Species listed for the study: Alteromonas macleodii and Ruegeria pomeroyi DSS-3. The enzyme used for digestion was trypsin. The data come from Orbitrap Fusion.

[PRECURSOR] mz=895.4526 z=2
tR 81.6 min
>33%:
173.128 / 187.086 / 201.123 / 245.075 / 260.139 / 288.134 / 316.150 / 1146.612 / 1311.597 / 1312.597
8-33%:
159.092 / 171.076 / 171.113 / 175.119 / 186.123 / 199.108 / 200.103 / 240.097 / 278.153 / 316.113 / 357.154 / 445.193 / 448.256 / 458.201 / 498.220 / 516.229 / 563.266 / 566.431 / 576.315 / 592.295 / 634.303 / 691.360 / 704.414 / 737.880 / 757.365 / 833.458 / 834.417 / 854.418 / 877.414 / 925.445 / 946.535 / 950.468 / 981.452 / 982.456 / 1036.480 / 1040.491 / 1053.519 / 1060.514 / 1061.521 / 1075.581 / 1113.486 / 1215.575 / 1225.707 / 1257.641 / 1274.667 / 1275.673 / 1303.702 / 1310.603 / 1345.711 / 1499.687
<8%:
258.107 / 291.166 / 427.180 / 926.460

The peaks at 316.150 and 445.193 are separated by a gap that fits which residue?
The difference is 129.043, which corresponds to glutamate (E), residue mass 129.043.

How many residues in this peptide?
The peptide is 16 residues long.

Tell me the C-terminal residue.
K (lysine).

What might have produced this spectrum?
#1 SLDEAQAEIEKQGLMK - 0.99

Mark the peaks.
a2+ at 173.128; b2+ at 201.123; y2+ at 278.153; internal-DEA at 316.113; b3+ at 316.150; b4-H2O+ at 427.180; b4+ at 445.193; y4+ at 448.256; b5-H2O+ at 498.220; b5+ at 516.229; y5+ at 576.315; y6+ at 704.414; y13++ at 737.880; y7+ at 833.458; y8+ at 946.535; y9+ at 1075.581; y10+ at 1146.612; y11-NH3+ at 1257.641; y11+ at 1274.667; y11+ iso1 at 1275.673; y12+ at 1345.711

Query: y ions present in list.
y2, y4, y5, y6, y7, y8, y9, y10, y11, y12 and y13.

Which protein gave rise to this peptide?
Aminotransferase, class III (SPO3471, Q5LMU1, Ruegeria pomeroyi), residues 446 to 461.

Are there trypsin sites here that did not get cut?
Yes, 1; the enzyme did not cut after K11.